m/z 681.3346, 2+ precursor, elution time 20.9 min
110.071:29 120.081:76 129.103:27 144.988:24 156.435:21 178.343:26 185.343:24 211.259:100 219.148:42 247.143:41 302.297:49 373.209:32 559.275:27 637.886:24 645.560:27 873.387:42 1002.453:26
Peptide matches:
* VFIEGQEGEPEK, good, 90%
Modifications: none
Formula: C60H92N14O22
Mass error: +2.6 ppm
Share of listed intensity explained: 49%
Bonds covered: 5 of 11
Measured neutral mass: 1360.655 Da
Stretches of unproven order: V1-F2, G5-E7, G8-E9, P10-K12
Annotated peaks: 120.081 = imm(F) | 129.103 = y1-18 | 219.148 = a2 | 247.143 = b2 | 373.209 = y3 | 559.275 = y5 | 873.387 = y8 | 1002.453 = y9

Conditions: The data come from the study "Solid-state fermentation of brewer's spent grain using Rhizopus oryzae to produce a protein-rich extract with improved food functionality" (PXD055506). Organisms in this study: Hordeum vulgare and Rhizopus arrhizus. Sample conditions: treatment: solid-state fermentation with Rhizopus oryzae; material: brewer's spent grain. The protein sample was treated with trypsin for digestion. The instrument was Q Exactive HF, and the fragmentation method was HCD.